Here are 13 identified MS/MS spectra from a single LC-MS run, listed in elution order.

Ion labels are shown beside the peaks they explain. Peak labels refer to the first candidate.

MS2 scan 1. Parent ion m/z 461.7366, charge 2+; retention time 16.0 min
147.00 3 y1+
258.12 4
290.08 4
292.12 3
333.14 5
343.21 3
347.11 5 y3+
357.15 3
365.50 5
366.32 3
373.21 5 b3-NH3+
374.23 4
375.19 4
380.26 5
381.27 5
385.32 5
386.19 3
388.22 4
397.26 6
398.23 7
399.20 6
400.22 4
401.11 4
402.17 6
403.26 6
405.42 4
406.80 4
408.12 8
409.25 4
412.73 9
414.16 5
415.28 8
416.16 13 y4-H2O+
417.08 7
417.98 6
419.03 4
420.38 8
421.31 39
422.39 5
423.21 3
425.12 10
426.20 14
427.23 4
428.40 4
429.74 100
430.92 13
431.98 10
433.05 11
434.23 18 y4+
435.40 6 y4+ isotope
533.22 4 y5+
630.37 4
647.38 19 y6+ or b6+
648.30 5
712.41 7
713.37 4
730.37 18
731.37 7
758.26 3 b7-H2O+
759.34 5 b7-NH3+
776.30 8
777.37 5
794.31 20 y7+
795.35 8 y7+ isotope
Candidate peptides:
1. KM[Oxidation]NVSAEK: very strong, 99%
Precursor error: -0.3 ppm | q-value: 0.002 | Order not shown by the fragments: M2-N3, A6-E7

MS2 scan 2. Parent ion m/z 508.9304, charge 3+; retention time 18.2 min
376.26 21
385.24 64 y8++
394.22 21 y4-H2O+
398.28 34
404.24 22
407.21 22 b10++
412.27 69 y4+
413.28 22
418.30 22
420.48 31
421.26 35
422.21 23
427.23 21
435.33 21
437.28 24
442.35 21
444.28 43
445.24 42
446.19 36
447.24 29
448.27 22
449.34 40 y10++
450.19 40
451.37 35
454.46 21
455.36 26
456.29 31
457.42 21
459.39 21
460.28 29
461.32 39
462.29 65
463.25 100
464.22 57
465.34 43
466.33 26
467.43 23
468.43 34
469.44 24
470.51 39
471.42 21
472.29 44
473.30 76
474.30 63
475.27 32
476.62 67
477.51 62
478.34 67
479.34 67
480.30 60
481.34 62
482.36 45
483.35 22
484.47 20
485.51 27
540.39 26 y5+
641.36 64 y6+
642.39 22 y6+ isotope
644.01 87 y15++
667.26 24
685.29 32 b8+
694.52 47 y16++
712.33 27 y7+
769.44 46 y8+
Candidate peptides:
1. HTSSSAGGAGATKPPAK: very strong, 99%
Precursor error: +0.1 ppm | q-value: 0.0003 | Order not shown by the fragments: S3-G7, P14-K17

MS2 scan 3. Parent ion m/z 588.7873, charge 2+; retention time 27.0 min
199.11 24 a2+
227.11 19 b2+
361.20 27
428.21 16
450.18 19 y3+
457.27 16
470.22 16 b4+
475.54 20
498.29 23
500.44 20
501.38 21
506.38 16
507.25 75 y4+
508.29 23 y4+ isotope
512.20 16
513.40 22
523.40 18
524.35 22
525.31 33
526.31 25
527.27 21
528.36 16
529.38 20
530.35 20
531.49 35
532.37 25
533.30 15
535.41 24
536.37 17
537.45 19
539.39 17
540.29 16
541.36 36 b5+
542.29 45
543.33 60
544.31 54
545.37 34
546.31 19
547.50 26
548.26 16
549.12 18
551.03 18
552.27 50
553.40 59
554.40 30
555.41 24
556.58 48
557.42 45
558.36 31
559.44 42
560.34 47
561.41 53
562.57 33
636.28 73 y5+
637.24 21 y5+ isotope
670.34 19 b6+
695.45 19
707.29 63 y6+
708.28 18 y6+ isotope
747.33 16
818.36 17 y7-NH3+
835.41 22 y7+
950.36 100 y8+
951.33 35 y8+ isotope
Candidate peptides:
1. IIDQAEGQM[Oxidation]R: very strong, 99%
Precursor error: -0.4 ppm | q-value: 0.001 | Order not shown by the fragments: Q8-R10

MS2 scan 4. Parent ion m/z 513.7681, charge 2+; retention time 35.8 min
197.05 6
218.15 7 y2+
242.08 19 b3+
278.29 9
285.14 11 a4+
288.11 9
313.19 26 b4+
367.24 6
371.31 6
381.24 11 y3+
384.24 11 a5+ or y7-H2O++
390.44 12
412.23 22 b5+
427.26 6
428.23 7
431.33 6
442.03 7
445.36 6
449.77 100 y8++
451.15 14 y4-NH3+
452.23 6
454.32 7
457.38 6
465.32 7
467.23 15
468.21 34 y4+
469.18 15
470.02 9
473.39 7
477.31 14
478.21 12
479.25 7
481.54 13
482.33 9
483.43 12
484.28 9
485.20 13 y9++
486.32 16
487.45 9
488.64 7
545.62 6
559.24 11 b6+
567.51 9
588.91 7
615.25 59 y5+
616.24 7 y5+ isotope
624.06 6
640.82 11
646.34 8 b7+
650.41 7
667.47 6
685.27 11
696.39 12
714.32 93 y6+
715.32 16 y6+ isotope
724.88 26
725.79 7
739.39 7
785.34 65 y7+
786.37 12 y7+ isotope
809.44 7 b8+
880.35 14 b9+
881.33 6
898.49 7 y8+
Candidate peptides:
1. GALAVM[Oxidation]SYAK: very strong, 99%
Precursor error: +0.1 ppm | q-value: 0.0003 | Order not shown by the fragments: none

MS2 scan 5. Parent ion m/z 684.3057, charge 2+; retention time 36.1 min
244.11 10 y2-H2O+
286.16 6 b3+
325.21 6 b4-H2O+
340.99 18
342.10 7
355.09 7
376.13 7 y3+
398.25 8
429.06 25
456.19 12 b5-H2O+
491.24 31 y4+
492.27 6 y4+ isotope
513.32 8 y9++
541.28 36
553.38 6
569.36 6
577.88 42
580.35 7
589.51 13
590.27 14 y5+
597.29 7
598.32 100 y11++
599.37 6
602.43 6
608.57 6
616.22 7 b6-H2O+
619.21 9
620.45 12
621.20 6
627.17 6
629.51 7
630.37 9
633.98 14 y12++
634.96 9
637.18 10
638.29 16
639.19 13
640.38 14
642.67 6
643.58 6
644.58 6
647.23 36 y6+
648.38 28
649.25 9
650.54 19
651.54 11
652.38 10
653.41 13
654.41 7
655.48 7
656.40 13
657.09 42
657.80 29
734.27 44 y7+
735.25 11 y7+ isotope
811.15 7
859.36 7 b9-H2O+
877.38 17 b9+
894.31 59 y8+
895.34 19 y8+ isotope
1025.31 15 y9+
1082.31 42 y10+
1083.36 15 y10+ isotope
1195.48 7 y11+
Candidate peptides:
1. TALGMC[Carbamidomethyl]SGVDNSR: very strong, 99%
Precursor error: -0.1 ppm | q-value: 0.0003 | Order not shown by the fragments: N11-R13

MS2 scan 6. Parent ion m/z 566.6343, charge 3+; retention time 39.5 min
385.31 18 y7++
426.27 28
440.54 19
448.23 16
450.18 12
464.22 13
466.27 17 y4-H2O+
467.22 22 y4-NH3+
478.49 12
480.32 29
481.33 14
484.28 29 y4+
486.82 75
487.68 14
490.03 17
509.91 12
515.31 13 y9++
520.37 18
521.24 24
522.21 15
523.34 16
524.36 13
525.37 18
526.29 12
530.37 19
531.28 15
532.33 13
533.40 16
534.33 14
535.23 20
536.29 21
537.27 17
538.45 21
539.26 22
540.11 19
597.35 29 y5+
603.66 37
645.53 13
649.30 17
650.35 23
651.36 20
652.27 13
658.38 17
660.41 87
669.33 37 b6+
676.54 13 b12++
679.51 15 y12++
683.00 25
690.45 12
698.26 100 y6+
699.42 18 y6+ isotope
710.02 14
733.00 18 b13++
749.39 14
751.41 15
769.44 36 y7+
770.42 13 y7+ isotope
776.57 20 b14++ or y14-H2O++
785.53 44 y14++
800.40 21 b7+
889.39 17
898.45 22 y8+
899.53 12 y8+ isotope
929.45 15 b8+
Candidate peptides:
1. KPDNITMEATIHLSK: very strong, 99%
Precursor error: -0.4 ppm | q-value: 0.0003 | Order not shown by the fragments: P2-D3, N4-T6, S14-K15

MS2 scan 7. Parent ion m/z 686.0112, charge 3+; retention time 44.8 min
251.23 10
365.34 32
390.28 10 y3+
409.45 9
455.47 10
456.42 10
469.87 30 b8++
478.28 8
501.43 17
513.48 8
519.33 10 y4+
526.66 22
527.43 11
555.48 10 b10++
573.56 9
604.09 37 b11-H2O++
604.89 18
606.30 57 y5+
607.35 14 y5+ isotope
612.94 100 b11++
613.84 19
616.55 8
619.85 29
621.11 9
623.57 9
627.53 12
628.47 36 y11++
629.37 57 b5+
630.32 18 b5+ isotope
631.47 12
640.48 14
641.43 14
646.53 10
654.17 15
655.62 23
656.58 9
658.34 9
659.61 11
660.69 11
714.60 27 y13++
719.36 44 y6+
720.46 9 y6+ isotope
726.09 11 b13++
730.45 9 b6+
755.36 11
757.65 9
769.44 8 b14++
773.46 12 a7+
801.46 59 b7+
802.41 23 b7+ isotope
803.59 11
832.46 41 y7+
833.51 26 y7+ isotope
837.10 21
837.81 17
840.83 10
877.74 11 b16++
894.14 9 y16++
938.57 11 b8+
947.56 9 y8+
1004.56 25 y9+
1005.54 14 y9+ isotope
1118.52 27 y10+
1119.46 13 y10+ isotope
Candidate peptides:
1. RLPFDTAHNGDLLSESQR: very strong, 99%
Precursor error: -0.8 ppm | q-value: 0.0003 | Order not shown by the fragments: R1-L2, P3-D5, Q17-R18

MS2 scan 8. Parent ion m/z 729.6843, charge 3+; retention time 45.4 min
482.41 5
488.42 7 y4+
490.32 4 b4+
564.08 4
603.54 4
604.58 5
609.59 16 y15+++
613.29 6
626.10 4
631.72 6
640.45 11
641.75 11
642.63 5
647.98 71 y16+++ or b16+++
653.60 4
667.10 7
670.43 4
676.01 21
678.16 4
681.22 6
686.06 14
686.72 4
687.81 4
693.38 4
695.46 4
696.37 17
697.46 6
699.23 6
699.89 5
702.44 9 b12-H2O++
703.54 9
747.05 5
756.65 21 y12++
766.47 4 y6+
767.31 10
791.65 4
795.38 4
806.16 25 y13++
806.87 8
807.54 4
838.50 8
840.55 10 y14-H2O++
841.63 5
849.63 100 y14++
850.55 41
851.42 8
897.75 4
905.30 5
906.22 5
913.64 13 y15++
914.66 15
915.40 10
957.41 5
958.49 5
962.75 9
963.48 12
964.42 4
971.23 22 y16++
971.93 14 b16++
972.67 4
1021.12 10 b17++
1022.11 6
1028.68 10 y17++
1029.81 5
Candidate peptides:
1. MDDKSVNFAQERYDEIVK: very strong, 99%
Precursor error: -0.1 ppm | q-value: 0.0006 | Order not shown by the fragments: N7-R12, Y13-D14, E15-I16

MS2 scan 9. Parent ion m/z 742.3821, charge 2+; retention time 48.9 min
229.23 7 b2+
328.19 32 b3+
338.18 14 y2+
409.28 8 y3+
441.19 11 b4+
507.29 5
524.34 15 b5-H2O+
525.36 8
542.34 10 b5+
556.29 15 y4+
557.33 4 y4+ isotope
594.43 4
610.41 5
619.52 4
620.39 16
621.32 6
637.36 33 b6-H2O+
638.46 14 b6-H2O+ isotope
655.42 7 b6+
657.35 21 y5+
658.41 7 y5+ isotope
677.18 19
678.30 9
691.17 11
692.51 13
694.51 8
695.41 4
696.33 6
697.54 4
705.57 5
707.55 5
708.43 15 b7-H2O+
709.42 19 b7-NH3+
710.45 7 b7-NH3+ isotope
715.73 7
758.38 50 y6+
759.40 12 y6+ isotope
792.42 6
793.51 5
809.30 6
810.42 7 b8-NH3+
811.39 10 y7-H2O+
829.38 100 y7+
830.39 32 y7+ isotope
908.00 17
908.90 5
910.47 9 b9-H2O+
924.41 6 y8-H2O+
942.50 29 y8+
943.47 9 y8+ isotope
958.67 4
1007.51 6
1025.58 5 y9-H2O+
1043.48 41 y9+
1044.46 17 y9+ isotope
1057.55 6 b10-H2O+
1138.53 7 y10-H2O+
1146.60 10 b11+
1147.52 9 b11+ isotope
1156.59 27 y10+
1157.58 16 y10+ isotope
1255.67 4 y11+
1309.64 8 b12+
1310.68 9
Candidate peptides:
1. NNVLTIATTM[Oxidation]AYR: very strong, 99%
Precursor error: -0.3 ppm | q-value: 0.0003 | Order not shown by the fragments: none

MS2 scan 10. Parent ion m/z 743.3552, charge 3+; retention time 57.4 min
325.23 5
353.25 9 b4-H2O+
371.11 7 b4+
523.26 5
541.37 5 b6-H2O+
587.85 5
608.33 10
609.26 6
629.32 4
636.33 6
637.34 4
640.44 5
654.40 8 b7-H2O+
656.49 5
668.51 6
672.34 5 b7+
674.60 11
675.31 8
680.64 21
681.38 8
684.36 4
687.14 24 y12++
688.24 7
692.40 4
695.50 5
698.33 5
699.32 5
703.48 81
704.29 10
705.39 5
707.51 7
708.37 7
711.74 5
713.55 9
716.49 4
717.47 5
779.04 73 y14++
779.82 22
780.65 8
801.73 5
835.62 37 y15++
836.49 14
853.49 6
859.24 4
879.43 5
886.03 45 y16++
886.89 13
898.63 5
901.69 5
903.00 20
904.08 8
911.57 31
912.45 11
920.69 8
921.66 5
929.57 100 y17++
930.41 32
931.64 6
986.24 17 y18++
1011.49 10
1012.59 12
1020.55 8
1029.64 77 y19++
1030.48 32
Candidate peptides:
1. AVSLSTLSPYMFSGSDDHSVK: strong, 90%
Precursor error: -1.3 ppm | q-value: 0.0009 | Order not shown by the fragments: A1-V2, S8-P9, Y10-K21

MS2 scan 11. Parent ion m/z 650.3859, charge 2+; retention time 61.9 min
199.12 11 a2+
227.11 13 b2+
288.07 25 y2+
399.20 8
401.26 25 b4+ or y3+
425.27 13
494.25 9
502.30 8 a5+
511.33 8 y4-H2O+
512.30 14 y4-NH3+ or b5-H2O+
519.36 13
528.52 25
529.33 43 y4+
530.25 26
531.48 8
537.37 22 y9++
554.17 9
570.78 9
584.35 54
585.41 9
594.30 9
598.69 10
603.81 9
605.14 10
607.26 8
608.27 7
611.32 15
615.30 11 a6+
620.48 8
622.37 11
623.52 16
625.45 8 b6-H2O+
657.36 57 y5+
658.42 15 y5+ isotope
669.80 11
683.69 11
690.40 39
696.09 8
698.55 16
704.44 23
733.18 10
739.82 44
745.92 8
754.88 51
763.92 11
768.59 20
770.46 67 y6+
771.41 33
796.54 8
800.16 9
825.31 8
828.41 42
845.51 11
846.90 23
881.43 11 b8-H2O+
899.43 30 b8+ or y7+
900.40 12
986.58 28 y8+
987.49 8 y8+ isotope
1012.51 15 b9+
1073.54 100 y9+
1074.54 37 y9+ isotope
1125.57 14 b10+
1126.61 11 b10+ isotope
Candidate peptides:
1. LLSSELQQLLR: very strong, 99%
Precursor error: +1.1 ppm | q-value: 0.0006 | Order not shown by the fragments: S4-E5, Q8-L9

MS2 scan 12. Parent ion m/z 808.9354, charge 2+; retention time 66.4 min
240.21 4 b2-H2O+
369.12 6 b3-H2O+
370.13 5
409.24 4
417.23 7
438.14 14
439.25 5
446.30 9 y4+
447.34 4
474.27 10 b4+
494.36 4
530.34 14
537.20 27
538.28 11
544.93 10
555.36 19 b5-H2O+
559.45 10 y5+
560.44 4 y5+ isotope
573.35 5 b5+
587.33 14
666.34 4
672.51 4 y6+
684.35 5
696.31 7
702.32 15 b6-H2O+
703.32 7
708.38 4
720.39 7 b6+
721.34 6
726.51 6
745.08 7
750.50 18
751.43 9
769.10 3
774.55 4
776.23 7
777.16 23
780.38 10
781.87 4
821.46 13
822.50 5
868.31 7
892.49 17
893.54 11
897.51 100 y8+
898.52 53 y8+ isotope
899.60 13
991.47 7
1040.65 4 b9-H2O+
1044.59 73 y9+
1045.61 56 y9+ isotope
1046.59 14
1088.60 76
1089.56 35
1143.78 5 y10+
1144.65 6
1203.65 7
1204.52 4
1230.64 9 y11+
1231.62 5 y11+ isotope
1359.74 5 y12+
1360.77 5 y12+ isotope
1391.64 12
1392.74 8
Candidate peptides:
1. EQESVFPQLLTGLR: very strong, 99%
Precursor error: -0.4 ppm | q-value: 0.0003 | Order not shown by the fragments: E1-Q2, P7-Q8, T11-R14

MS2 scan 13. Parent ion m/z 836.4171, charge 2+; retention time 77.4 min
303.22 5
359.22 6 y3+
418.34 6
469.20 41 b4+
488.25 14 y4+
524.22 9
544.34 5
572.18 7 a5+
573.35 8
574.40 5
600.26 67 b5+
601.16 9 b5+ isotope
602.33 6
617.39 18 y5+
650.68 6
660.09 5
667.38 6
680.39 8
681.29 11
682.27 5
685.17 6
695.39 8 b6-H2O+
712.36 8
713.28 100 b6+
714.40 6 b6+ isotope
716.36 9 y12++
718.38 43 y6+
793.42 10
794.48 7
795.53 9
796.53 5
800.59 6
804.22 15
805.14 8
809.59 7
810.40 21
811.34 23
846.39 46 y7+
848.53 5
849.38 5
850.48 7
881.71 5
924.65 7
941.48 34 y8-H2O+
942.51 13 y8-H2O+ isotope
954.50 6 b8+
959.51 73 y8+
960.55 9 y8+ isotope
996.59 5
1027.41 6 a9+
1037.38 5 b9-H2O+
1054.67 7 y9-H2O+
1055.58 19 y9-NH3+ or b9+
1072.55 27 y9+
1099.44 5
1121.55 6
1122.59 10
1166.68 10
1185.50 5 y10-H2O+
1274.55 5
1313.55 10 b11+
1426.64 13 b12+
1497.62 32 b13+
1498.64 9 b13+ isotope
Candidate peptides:
1. [Gln->pyro-Glu]-QELDMLLQTEELAR: very strong, 99%
Precursor error: +0.7 ppm | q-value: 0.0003 | Order not shown by the fragments: Q1-E2, L3-D4

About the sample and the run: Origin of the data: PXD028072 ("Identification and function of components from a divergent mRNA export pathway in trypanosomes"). The sample material stems from Trypanosoma cruzi Dm28c. Recorded for this sample: strain: Dm28c; treatment: pull-down bait TcSub2. Peptides were produced with trypsin as the protease. The mass spectrometer was LTQ Orbitrap XL ETD. MS2 resolution: low (0.5 m/z tolerance).